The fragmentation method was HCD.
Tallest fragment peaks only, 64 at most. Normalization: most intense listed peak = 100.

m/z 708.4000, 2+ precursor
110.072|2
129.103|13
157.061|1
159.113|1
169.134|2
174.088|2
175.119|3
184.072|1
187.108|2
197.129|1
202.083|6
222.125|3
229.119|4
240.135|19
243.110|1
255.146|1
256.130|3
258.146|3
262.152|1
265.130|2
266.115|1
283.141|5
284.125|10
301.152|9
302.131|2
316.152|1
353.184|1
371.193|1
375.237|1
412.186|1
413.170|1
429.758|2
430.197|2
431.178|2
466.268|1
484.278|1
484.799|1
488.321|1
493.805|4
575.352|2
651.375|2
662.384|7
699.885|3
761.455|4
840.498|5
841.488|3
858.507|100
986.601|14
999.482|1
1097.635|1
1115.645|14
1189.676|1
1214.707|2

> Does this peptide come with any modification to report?
Modifications to report: none.

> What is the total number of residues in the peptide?
Length: 13 residues.

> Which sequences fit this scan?
  NSVEKPVSSILSR	very high, 99%

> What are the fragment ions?
159.113 SV-CO internal | 169.134 PV-CO internal | 174.088 a2+ | 175.119 y1+ | 184.072 b2-H2O+ | 187.108 SV internal | 197.129 PV internal | 202.083 b2+ | 229.119 VE internal | 240.135 EK-H2O internal | 258.146 EK internal | 262.152 y2+ | 283.141 b3-H2O+ | 284.125 b3-NH3+ | 301.152 b3+ | 316.152 SVE internal | 371.193 PVSS internal | 375.237 y3+ | 412.186 b4-H2O+ | 413.170 b4-NH3+ | 429.758 y8++ | 430.197 b4+ | 484.278 PVSSI internal | 484.799 y9-H2O++ | 488.321 y4+ | 493.805 y9++ | 575.352 y5+ | 651.375 y12++ | 662.384 y6+ | 699.885 prec-NH3++ | 761.455 y7+ | 840.498 y8-H2O+ | 841.488 y8-NH3+ | 858.507 y8+ | 986.601 y9+ | 1097.635 y10-H2O+ | 1115.645 y10+ | 1214.707 y11+

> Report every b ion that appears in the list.
b2, b3 and b4.

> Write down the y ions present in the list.
y1, y2, y3, y4, y5, y6, y7, y8, y9, y10, y11 and y12.

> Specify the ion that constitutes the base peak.
The ion at m/z 858.507 is y8+, corresponding to the last 8 residues (PVSSILSR), charge 1+.

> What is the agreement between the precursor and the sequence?
Calculated m/z: 708.3963; error: +5.3 ppm.